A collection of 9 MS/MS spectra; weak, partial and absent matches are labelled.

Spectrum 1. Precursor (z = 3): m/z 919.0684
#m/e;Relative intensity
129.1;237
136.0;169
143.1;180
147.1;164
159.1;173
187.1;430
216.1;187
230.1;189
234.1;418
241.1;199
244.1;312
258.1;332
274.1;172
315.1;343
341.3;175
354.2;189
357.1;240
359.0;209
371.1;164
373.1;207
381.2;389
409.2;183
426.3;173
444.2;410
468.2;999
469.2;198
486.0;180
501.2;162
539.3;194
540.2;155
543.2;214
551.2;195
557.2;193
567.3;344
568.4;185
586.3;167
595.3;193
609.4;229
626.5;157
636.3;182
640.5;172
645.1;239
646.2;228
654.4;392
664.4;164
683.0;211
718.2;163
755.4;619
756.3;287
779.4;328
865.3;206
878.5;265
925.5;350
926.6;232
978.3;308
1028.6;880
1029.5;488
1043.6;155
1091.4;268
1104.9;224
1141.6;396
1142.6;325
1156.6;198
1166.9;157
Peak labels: y1 147.1; y2 234.1; y3 381.2; y4 468.2; y5 567.3; y6 654.4; y7 755.4; y9 925.5; y10 1028.6; y11 1141.6; y20(2+) 1156.6; b2 187.1; b3 315.1; b4 444.2; b5 557.2; y1-H2O 129.1; y2-H2O 216.1; y6-H2O 636.3; b5-H2O 539.3; a2 159.1; immonium Y 136.0; y4+i 469.2; y7+i 756.3; y9+i 926.6; y10+i 1029.5; y11+i 1142.6
Peptide candidates:
1) ADQELM[+15.9949]TYS[+79.9663]HDNIICGITSVSFSK (confidence 0.70)
2) ADQELM[+15.9949]T[+79.9663]YSHDNIICGITSVSFSK (confidence 0.20)
3) ADQELM[+15.9949]TY[+79.9663]SHDNIICGITSVSFSK (confidence 0.05)
The fragments leave the site open.

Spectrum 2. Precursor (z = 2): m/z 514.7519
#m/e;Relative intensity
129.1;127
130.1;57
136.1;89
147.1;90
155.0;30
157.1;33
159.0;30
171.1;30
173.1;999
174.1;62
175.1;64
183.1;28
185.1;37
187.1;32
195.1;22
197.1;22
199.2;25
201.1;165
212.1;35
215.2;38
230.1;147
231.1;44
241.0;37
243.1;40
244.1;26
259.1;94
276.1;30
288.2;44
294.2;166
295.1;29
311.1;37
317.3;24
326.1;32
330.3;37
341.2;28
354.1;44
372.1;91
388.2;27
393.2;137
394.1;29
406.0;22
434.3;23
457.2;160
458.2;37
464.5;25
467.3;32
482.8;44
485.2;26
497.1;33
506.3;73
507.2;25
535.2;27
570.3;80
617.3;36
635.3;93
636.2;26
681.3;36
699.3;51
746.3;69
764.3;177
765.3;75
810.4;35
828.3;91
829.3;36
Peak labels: y1 147.1; y2 294.2; y3 457.2; y4 570.3; y5 699.3; y6 828.3; b2 201.1; b3 330.3; y1-H2O 129.1; y2-H2O 276.1; y5-H2O 681.3; y6-H2O 810.4; b2-H2O 183.1; a2 173.1; immonium Y 136.1; y3+i 458.2; y6+i 829.3
Peptide candidates:
1) SLEEIYM[+15.9949]K (confidence 0.99)
Chemical formula: C45H73N9O16S
Cleavages seen: 6 of 7

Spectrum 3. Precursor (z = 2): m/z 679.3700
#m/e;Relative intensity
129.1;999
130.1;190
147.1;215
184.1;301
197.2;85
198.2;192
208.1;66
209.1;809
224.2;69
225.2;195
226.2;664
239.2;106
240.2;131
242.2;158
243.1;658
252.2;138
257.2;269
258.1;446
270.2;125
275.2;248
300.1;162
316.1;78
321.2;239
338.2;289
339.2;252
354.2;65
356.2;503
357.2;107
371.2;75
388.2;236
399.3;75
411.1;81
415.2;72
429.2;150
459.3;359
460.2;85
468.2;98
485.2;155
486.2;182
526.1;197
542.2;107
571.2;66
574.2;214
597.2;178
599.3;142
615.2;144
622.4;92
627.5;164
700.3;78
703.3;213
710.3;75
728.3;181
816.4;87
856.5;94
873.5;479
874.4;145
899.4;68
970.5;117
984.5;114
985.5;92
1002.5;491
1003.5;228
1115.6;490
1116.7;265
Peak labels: nothing assigned
Peptide candidates: no confident match

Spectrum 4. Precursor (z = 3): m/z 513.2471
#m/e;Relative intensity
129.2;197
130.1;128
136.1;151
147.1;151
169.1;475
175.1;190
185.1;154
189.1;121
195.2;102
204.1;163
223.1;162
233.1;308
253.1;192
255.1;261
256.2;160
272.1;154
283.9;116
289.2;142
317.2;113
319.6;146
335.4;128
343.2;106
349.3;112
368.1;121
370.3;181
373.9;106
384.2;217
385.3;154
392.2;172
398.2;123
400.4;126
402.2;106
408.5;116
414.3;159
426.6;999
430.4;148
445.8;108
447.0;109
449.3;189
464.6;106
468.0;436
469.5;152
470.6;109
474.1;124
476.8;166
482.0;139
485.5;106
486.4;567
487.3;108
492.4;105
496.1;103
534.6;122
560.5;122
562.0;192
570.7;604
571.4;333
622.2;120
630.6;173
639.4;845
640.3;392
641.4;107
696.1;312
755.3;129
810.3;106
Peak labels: y1 175.1; y2 272.1; y3 343.2; y4 414.3; y7 755.3; y10(2+) 570.7; y11(2+) 639.4; y11(3+) 426.6; y12(2+) 696.1; b3 398.2; b6(2+) 392.2; a2 233.1
Peptide candidates:
1) M[+15.9949]LHDNRDEPAAPR (confidence 0.99)
Chemical formula: C62H100N22O22S
Cleavages seen: 8 of 12

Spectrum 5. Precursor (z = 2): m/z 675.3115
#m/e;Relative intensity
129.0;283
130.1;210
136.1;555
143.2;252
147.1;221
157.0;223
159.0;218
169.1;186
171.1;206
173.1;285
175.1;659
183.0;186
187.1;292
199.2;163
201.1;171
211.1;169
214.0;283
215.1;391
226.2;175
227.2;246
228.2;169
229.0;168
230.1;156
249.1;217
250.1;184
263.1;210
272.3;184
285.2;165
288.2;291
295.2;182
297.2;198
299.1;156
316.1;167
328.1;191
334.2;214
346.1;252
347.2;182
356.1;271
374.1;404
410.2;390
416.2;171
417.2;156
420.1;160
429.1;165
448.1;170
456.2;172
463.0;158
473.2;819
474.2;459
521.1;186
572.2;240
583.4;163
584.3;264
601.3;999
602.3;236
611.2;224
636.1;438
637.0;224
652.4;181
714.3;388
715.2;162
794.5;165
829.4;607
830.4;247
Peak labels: y1 175.1; y2 288.2; y3 416.2; y4 473.2; y5 601.3; y6 714.3; y7 829.4; b3 374.1; b4 521.1; b5 636.1; y1-H2O 157.0; y4-NH3 456.2; b3-H2O 356.1; a3 346.1; y5+i 602.3; b5+i 637.0; y6+i 715.2; y7+i 830.4
Peptide candidates:
1) [-17.0265]-QDFM[+15.9949]DLQGQLR (confidence 0.99)
Chemical formula: C57H88N16O20S
Cleavages seen: 8 of 10

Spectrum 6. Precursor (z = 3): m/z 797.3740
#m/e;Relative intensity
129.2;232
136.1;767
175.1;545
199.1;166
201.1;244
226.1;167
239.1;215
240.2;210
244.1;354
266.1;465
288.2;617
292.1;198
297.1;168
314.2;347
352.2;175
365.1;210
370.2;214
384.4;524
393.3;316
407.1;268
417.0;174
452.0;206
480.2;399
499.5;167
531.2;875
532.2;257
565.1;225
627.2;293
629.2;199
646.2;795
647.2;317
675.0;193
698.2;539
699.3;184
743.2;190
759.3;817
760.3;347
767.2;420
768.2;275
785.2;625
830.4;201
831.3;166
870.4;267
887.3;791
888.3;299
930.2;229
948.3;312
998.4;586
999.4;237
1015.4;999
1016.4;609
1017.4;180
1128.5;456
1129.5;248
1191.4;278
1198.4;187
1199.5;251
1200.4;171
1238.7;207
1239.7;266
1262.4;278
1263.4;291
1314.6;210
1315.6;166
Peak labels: y1 175.1; y2 288.2; y4 531.2; y5 646.2; y6 759.3; y7 887.3; y8 1015.4; y9 1128.5; y10 1199.5; y11 1314.6; b3 365.1; b4 480.2; b5 627.2; b5(2+) 314.2; b6 698.2; b7 785.2; b7(2+) 393.3; b8 948.3; b10 1191.4; b11 1262.4; y5-NH3 629.2; y7-NH3 870.4; y8-NH3 998.4; b7-H2O 767.2; b13-H2O(2+) 743.2; b2 or y4(2+) 266.1; b16(2+) or b8-H2O 930.2; immonium Y 136.1; y4+i 532.2; y5+i 647.2; b6+i 699.3; y6+i 760.3; y7+i 888.3; y8-NH3+i 999.4; y8+i 1016.4; y9+i 1129.5; y10+i 1200.4; y11+i 1315.6
Peptide candidates:
1) HQVDM[+15.9949]ASYQDAIQQLDNELR (confidence 0.99)
Chemical formula: C99H156N30O37S
Cleavages seen: 16 of 19

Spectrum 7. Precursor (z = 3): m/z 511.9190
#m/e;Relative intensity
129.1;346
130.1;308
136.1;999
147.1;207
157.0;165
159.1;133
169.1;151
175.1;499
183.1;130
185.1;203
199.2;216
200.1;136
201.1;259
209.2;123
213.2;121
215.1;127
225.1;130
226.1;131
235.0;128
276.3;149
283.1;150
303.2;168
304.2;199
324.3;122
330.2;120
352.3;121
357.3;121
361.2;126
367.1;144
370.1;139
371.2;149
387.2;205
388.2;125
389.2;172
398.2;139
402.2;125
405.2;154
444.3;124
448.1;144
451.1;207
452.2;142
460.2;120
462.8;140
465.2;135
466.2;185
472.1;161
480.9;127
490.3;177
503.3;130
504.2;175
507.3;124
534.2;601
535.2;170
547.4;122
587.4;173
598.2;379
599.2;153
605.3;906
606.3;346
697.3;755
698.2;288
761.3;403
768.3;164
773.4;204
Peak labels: y1 175.1; y2 304.2; y4 598.2; y5 761.3; y7(2+) 465.2; b2 276.3; b3 389.2; b4 490.3; b5 605.3; b5(2+) 303.2; b7 773.4; b7(2+) 387.2; b3-H2O 371.2; a3 361.2; immonium Y 136.1; y4+i 599.2; b5+i 606.3
Peptide candidates:
1) KFITDPAYFM[+15.9949]ER (confidence 0.99)
Chemical formula: C71H104N16O20S
Cleavages seen: 8 of 11

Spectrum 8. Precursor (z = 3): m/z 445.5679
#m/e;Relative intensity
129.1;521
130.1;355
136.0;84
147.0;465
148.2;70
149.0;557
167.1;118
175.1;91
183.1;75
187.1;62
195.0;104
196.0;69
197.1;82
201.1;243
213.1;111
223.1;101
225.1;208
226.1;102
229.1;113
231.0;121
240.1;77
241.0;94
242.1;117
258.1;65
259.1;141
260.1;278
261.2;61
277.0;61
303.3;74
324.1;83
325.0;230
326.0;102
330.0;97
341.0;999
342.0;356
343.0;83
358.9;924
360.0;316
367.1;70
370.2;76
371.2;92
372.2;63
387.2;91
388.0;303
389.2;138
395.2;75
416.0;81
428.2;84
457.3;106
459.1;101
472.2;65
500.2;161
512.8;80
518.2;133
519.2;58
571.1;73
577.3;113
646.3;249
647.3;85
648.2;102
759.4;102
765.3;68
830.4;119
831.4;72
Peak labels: y1 147.0; y2 260.1; y3 389.2; y3(2+) 195.0; y4 518.2; y5 646.3; y5(2+) 324.1; y6 759.4; y7 830.4; y7(2+) 416.0; b2 229.1; y1-H2O 129.1; y4-H2O 500.2; a2 201.1; a3 330.0; y3-H2O or y6-H2O(2+) 371.2; y4+i 519.2; y5+i 647.3; y7+i 831.4
Peptide candidates:
1) VEEM[+15.9949]AIKEEIK (confidence 0.99)
Chemical formula: C57H99N13O21S
Cleavages seen: 8 of 10

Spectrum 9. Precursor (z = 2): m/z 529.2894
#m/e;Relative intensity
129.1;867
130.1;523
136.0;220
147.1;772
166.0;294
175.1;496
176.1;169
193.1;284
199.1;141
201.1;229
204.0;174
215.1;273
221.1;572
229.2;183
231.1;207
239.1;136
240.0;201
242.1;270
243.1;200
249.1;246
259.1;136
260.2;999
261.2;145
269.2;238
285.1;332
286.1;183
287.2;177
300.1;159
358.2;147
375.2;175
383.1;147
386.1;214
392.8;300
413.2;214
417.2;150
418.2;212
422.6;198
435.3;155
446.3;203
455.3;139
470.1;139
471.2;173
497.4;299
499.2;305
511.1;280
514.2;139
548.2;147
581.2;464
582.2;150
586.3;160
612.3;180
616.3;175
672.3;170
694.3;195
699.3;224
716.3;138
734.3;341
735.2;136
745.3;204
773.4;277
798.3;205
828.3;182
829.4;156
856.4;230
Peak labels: y1 147.1; y2 260.2; y3 375.2; y4 446.3; y6 672.3; y7 773.4; b2 285.1; b3 386.1; b4 499.2; b5 612.3; b7 798.3; y1-H2O 129.1; y2-H2O 242.1
Peptide candidates:
1) HM[+15.9949]TLLADLK (confidence 0.99)
Chemical formula: C46H80N12O14S
Cleavages seen: 7 of 8

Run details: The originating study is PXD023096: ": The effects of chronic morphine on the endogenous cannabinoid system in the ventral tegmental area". Derived from Rattus norvegicus. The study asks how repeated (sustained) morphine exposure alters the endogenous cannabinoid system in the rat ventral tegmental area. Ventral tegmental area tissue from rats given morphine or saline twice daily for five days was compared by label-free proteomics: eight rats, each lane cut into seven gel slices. Acquisition was done on Orbitrap Fusion Lumos. The fragment scans are low resolution (about ±0.5 m/z).